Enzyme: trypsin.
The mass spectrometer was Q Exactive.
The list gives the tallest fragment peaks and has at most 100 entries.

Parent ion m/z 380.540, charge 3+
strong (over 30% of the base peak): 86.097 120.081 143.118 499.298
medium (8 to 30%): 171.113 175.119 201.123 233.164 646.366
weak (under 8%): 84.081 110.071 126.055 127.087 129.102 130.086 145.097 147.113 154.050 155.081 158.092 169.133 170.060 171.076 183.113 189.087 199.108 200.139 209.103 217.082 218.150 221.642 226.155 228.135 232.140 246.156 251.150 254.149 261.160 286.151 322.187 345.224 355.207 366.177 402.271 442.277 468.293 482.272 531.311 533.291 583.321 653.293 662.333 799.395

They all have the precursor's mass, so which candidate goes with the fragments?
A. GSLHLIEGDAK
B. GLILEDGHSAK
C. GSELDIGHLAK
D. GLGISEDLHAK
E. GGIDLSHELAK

Best fit: D

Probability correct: 99%
Fragment assignments:
86.097  Imm-L/I
143.118  a2
201.123  y2-NH3
171.113  b2
110.071  Imm-H
129.102  y1-H2O
218.150  y2
84.081  Imm-K-NH3
355.207  y3
147.113  y1
209.103  internal HA
189.087  internal SE-CO
130.086  y1-NH3
799.395  y7
583.321  y5
468.293  y4
366.177  internal DLH
251.150  internal LH
217.082  internal SE
200.139  a3
322.187  internal LHA
228.135  b3